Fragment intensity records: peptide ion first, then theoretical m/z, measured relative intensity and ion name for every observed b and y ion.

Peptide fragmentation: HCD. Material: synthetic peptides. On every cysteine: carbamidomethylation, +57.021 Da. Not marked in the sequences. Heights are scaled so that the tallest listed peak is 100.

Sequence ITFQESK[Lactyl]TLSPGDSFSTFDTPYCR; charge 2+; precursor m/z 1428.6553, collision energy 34
175.119 100 y1
215.139 79 b2
490.266 35 b4
619.309 72 b5
706.341 35 b6
1552.637 35 y13

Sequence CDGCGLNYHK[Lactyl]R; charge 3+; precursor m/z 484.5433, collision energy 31
175.119 100 y1
256.651 7 y3(2+)
333.086 19 b3
338.182 29 y4(2+)
375.235 24 y2
395.204 34 y5(2+)
480.257 76 y7(2+)
512.294 45 y3
588.783 26 y9(2+)
675.357 35 y4
777.265 3 b7
789.400 42 y5
902.484 7 y6
959.506 9 y7

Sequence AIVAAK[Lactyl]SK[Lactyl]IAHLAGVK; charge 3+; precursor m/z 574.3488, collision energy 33
147.113 46 y1
185.128 100 b2
284.197 22 b3
303.203 17 y3
374.240 26 y4
487.324 17 y5
504.814 6 y9(2+)
548.330 32 y10(2+)
624.383 32 y6
648.388 55 y11(2+)
683.906 61 y12(2+)
695.420 49 y7
719.425 56 y13(2+)
768.959 36 y14(2+)
808.504 44 y8
1008.620 24 y9
1095.652 87 y10
1097.656 6 b10
1295.768 14 y11

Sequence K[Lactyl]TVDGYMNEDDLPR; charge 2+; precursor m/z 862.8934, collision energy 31
175.119 100 y1
272.172 97 y2
302.171 79 b2
385.256 47 y3
401.239 25 b3
495.221 2 y8(2+)
500.283 16 y4
516.266 5 b4
615.310 16 y5
727.311 4 b12(2+)
736.351 5 b6
744.352 13 y6
762.835 1 y13(2+)
858.395 23 y7
989.436 59 y8
1110.477 2 b9
1209.521 59 y10
1324.547 57 y11
1423.616 39 y12
1524.663 13 y13

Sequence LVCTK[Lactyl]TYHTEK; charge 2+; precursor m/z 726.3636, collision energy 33
147.113 26 y1
213.160 69 b2
276.155 15 y2
377.203 47 y3
489.748 12 y7(2+)
514.262 72 y4
540.272 22 y8(2+)
677.325 46 y5
778.373 69 y6
978.489 81 y7
1079.537 100 y8

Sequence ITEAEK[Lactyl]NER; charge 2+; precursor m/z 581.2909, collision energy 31
175.119 23 y1
215.139 44 b2
304.162 9 y2
309.664 3 y4(2+)
344.182 5 b3
372.692 1 b6(2+)
374.185 4 y5(2+)
409.704 7 y6(2+)
415.219 3 b4
418.204 26 y3
429.714 1 b7(2+)
474.225 2 y7(2+)
524.749 7 y8(2+)
544.261 1 b5
618.321 35 y4
744.377 1 b6
747.363 42 y5
818.400 82 y6
858.420 1 b7
947.443 100 y7
987.463 1 b8
1048.491 62 y8

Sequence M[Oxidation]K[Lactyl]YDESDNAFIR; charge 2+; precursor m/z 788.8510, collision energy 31
175.119 65 y1
288.203 32 y2
348.159 73 b2
435.271 22 y3
506.309 9 y4
511.222 27 b3
620.352 37 y5
626.249 7 b4
715.333 3 y11(2+)
735.378 16 y6
755.292 1 b5
822.410 36 y7
951.453 33 y8
1066.480 81 y9
1229.543 100 y10
1429.659 7 y11

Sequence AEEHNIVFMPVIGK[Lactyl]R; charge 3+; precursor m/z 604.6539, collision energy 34
175.119 100 y1
201.087 4 b2
371.235 8 y6(2+)
432.257 16 y3
545.341 31 y4
581.231 10 b5
644.409 11 y5
694.315 14 b6
741.462 39 y6
793.384 16 b7
940.452 11 b8

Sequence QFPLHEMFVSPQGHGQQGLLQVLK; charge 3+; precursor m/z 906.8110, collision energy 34
147.113 100 y1
260.197 69 y2
276.134 33 b2
359.265 26 y3
373.187 16 b3
600.408 29 y5
610.859 33 y11(2+)
751.926 52 y14(2+)
770.513 29 y7
1003.471 14 b18(2+)
1083.652 41 y10
1117.081 16 y20(2+)
1277.732 21 y12
1502.844 16 y14

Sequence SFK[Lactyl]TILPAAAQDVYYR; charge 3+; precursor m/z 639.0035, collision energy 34
175.119 53 y1
235.108 11 b2
338.182 33 y2
358.174 21 y5(2+)
422.203 6 y6(2+)
430.250 17 b7(2+)
435.224 35 b3
501.246 55 y3
536.271 31 b4
577.285 16 y10(2+)
600.314 85 y4
649.356 25 b5
715.341 100 y5
762.440 40 b6
843.400 84 y6
914.437 72 y7
930.529 5 b8
985.474 71 y8
1056.511 51 y9
1153.564 44 y10

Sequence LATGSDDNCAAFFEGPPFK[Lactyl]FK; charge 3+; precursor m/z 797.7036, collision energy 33
147.113 18 y1
185.128 18 b2
286.176 3 b3
294.181 18 y2
369.713 9 y5(2+)
418.239 37 y6(2+)
494.297 26 y3
641.366 12 y4
660.284 3 b7
738.419 51 y5
774.326 5 b8
835.471 94 y6
892.493 100 y7
1021.535 42 y8
1168.604 27 y9
1315.672 13 y10
1386.709 7 y11

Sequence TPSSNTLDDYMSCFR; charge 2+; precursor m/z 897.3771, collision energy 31
175.119 65 y1
199.108 54 b2
286.140 25 b3
322.187 5 y2
373.172 37 b4
482.218 22 y3
487.215 4 b5
547.208 2 y8(2+)
569.250 69 y4
588.262 12 b6
700.291 19 y5
711.295 2 y11(2+)
798.327 8 y13(2+)
816.373 8 b8
846.853 10 y14(2+)
863.354 44 y6
931.400 29 b9
978.381 34 y7
1093.408 100 y8
1206.492 40 y9
1225.504 5 b11
1307.539 25 y10
1312.536 4 b12
1421.582 28 y11
1508.615 16 y12
1595.646 24 y13